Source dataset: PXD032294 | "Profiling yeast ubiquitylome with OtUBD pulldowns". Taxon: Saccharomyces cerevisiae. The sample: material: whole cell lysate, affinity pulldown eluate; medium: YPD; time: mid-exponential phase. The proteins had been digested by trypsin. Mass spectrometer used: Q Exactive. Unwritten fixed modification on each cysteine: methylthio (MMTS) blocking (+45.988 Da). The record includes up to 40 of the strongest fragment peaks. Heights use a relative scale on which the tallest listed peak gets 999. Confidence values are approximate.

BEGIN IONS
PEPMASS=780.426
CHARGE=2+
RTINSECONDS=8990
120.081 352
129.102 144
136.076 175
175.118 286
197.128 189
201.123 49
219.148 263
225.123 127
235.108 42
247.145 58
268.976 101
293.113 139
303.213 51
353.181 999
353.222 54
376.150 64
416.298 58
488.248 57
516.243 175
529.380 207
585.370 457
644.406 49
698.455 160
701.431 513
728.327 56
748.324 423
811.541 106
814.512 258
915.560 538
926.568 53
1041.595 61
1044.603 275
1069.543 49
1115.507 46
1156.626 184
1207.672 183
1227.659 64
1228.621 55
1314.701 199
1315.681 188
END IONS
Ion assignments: imm(Y) = 136.076; y1 = 175.118; a2 = 197.128; b2 = 225.123; internal-YE = 293.113; y2 = 303.213; b3 = 353.181; y3 = 416.298; a4 = 488.248; b4 = 516.243; y4 = 529.380; y5 = 644.406; y6 = 701.431; b6-H2O = 728.327; y7 = 814.512; y8 = 915.560; y9 = 1044.603; y10 = 1207.672
Candidates, best first:
- [Gln->pyro-Glu]-QLQYETLGDILKR | near certain, 99%
Mods: cyclisation to pyroglutamate on the N-terminus
Chemical formula: C70H114N18O22
Calculated mass: 1558.8355 Da
Cleavages seen: 11 of 12
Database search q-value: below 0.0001
Species: Saccharomyces cerevisiae
Order not shown by the fragments: Q1-L2